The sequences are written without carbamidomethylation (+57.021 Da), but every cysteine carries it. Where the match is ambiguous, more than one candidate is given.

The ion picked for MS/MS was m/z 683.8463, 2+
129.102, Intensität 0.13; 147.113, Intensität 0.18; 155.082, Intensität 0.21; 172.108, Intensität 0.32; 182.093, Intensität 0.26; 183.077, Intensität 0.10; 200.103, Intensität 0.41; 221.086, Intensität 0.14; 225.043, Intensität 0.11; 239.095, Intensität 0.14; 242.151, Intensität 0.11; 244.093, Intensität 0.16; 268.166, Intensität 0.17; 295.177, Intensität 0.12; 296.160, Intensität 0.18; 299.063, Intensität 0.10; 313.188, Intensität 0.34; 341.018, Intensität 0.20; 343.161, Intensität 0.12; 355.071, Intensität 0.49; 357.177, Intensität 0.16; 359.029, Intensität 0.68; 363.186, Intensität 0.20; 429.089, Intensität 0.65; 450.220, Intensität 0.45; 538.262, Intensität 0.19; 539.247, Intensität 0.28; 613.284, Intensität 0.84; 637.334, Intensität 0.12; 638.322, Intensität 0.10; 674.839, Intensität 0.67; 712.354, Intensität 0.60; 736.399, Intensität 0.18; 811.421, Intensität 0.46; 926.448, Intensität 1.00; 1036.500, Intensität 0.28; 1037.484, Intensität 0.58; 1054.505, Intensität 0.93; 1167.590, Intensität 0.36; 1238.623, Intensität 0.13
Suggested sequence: QAIQDVVYSSEK 0.99
Modified residues: none
Error: +0.3 ppm
Bonds covered: 10 of 11
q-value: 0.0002
From protein: Guanine nucleotide-binding protein subunit beta-like protein 1 (LOC113505946, A0A7E5WVS0)
Residues: 282-293
Species: Trichoplusia ni
Neutral mass: 1365.678 Da
Annotation:
129.102, Intensität 0.13 y1-H2O; 147.113, Intensität 0.18 y1; 155.082, Intensität 0.21 ?; 172.108, Intensität 0.32 a2; 182.093, Intensität 0.26 b2-H2O; 183.077, Intensität 0.10 b2-NH3; 200.103, Intensität 0.41 b2; 221.086, Intensität 0.14 ?; 225.043, Intensität 0.11 ?; 239.095, Intensität 0.14 ?; 242.151, Intensität 0.11 internal IQ; 244.093, Intensität 0.16 internal QD; 268.166, Intensität 0.17 ?; 295.177, Intensität 0.12 b3-H2O; 296.160, Intensität 0.18 b3-NH3; 299.063, Intensität 0.10 ?; 313.188, Intensität 0.34 b3; 341.018, Intensität 0.20 ?; 343.161, Intensität 0.12 internal QDV; 355.071, Intensität 0.49 ?; 357.177, Intensität 0.16 internal IQD; 359.029, Intensität 0.68 ?; 363.186, Intensität 0.20 y3; 429.089, Intensität 0.65 ?; 450.220, Intensität 0.45 y4; 538.262, Intensität 0.19 b5-H2O; 539.247, Intensität 0.28 b5-NH3; 613.284, Intensität 0.84 y5; 637.334, Intensität 0.12 b6-H2O; 638.322, Intensität 0.10 b6-NH3; 674.839, Intensität 0.67 precursor-H2O 2+; 712.354, Intensität 0.60 y6; 736.399, Intensität 0.18 b7-H2O; 811.421, Intensität 0.46 y7; 926.448, Intensität 1.00 y8; 1036.500, Intensität 0.28 y9-H2O; 1037.484, Intensität 0.58 y9-NH3; 1054.505, Intensität 0.93 y9; 1167.590, Intensität 0.36 y10; 1238.623, Intensität 0.13 y11

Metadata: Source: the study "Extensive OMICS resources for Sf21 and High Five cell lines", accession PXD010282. The study's record names Spodoptera frugiperda and Trichoplusia ni. Conditions of this sample: strain: High Five; material: cells; extract: tryptic peptides, high pH reversed-phase prefractionated; method: MaxQuant Andromeda peak list, HCD FTMS. The enzyme used for digestion was trypsin. Multiply charged fragments may be listed at their singly charged m/z, since the data were charge-deconvoluted.